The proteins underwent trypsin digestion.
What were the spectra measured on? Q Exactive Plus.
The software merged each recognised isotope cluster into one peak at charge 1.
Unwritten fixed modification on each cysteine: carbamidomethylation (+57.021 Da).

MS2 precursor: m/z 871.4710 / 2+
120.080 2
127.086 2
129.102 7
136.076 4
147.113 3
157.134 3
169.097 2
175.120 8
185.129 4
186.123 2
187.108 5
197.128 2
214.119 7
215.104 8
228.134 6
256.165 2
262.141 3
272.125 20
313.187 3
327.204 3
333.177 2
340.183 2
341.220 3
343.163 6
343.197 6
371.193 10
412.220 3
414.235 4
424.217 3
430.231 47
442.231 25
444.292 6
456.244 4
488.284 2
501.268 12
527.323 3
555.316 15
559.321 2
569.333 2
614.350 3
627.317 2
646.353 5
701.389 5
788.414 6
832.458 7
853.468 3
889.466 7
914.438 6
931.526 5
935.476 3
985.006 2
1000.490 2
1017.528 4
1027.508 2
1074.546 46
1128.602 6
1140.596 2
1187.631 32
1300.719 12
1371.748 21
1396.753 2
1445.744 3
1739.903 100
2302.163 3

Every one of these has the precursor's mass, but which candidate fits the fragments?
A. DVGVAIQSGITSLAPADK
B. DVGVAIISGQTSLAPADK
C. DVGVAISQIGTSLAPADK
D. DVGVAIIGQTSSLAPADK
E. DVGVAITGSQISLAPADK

Answer: D (DVGVAIIGQTSSLAPADK).

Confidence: 0.99
Annotation:
  129.102 y1-H2O
  147.113 y1
  157.134 AI-CO internal
  169.097 AP internal
  185.129 AI internal
  187.108 a2
  215.104 b2
  228.134 GVA internal
  256.165 VGV internal
  262.141 y2
  272.125 b3
  327.204 VGVA internal
  333.177 y3
  341.220 GVAI internal
  343.197 a4
  371.193 b4
  412.220 y4-H2O
  414.235 a5
  424.217 b5-H2O
  430.231 y4
  442.231 b5
  501.268 y5
  527.323 a6
  555.316 b6
  614.350 y6
  701.389 y7
  788.414 y8
  889.466 y9
  1000.490 y10-NH3
  1017.528 y10
  1074.546 y11
  1128.602 b12
  1187.631 y12
  1300.719 y13
  1371.748 y14